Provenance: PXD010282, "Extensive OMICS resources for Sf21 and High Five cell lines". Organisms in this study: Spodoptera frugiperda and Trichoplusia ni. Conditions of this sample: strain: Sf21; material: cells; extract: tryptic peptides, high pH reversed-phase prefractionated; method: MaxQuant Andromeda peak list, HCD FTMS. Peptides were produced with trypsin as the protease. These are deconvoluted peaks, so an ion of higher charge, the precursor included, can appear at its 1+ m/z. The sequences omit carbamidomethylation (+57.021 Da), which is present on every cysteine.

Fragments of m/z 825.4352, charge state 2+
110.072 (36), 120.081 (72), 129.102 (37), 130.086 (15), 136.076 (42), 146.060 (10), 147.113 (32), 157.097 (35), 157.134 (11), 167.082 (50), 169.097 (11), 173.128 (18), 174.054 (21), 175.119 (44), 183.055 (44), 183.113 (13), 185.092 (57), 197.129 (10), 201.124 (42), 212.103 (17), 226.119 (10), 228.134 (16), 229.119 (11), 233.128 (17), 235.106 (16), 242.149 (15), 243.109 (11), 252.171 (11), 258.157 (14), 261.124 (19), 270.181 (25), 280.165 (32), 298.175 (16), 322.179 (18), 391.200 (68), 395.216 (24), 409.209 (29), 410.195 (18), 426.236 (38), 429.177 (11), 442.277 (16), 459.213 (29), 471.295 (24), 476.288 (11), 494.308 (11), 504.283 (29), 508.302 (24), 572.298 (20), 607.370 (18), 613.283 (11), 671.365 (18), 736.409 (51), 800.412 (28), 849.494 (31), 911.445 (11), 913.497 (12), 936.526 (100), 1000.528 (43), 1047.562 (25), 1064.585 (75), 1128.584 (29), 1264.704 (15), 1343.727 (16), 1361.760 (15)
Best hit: [-17.0265]-QLPSLQSLEVLHM[+15.9949]R
Posterior probability: 99%
Modifications: cyclisation to pyroglutamate on the N-terminus and oxidation on M13
Elemental formula: C72H120N20O22S
Intensity explained: 51%
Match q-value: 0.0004
Residues whose order the peaks leave open: Q1-P3, H12-M13
Interpreted peaks:
110.072 36 imm. H
120.081 72 ?
129.102 37 ?
130.086 15 ?
136.076 42 ?
146.060 10 ?
147.113 32 ?
157.097 35 ?
157.134 11 ?
167.082 50 ?
169.097 11 ?
173.128 18 ?
174.054 21 ?
175.119 44 y1
183.055 44 ?
183.113 13 ?
185.092 57 ?
197.129 10 a2
201.124 42 ?
212.103 17 ?
226.119 10 ?
228.134 16 ?
229.119 11 ?
233.128 17 ?
235.106 16 ?
242.149 15 ?
243.109 11 ?
252.171 11 ?
258.157 14 y2-CH4SO
261.124 19 ?
270.181 25 ?
280.165 32 internal LPS-H2O
298.175 16 internal LPS
322.179 18 b3
391.200 68 b4-H2O
395.216 24 y3-CH4SO
409.209 29 b4
410.195 18 ?
426.236 38 internal PSLQ
429.177 11 ?
442.277 16 ?
459.213 29 y3
471.295 24 ?
476.288 11 ?
494.308 11 ?
504.283 29 b5-H2O
508.302 24 y4-CH4SO
572.298 20 y4
607.370 18 y5-CH4SO
613.283 11 ?
671.365 18 y5
736.409 51 y6-CH4SO
800.412 28 y6
849.494 31 y7-CH4SO
911.445 11 ?
913.497 12 y7
936.526 100 y8-CH4SO
1000.528 43 y8
1047.562 25 ?
1064.585 75 y9-CH4SO
1128.584 29 y9
1264.704 15 y11-CH4SO
1343.727 16 ?
1361.760 15 y12-CH4SO